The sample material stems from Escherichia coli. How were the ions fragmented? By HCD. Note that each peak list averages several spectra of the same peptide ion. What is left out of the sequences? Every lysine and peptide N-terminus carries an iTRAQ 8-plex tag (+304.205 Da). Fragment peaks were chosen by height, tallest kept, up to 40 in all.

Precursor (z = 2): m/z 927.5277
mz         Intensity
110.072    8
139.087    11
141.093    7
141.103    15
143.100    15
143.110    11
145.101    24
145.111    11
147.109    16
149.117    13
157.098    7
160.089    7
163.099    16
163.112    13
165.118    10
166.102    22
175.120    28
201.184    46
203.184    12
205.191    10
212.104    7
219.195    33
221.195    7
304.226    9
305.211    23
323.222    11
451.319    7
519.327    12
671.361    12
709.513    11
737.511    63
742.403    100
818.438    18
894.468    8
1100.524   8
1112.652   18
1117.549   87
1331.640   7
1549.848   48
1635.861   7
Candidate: KPYDAPNWVR
Estimated confidence: fairly high, 90%
Runners-up: none in contention
Mods: only the fixed ones | Monoisotopic mass: 1853.0409 Da | Intensity explained: 45% | Cleavages seen: 4 of 9 | Protein match: Cyclic di-GMP-binding protein (bcsB, P37652) | Residues: 356-365 | Species: Escherichia coli | Order not shown by the fragments: P2-D4, P6-V9
Interpreted peaks:
175.120	y1
212.104	int PN
305.211	intact tag
671.361	y5
709.513	a1
737.511	b1
742.403	y6
1100.524	y9-17
1112.652	b4
1117.549	y9